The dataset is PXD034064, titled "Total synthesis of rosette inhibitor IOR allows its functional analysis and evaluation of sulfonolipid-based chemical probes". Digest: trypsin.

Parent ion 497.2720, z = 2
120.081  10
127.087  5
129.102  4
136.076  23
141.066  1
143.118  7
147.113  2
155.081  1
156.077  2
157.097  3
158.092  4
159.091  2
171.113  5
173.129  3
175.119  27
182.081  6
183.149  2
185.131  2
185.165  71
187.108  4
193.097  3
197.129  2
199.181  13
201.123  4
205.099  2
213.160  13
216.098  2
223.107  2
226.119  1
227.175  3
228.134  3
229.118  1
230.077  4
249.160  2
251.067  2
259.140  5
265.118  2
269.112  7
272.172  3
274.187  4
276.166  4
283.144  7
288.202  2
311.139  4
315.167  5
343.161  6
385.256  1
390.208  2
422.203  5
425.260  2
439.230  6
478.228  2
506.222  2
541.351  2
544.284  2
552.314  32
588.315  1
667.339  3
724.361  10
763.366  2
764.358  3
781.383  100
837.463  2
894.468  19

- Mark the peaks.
  y1 +R 175.119; y2 +T 276.166; y3 +Y 439.230; y4 +L 552.314; y5 +D 667.339; y6 +G 724.361; y7 +G 781.383; y8 +L 894.468; b2 +VL 213.160; y1-17 158.092; y2-17 259.140; y3-17 422.203; y7-18 763.366; y7-17 764.358; a2 185.165; internal LG-28 143.118; internal LG 171.113; internal DL-28 201.123; internal LGG 228.134; internal DL 229.118; internal GGD 230.077; internal YT 265.118; internal LGGD 343.161; imm. Y 136.076

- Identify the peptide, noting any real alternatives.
  VLGGDLYTR 0.99

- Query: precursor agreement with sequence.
  m/z (calc) = 497.2718; error = +0.4 ppm.

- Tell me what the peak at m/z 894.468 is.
  Ion: y8. m/z: 894.468. Corresponds to the last 8 residues (LGGDLYTR), charge 1+.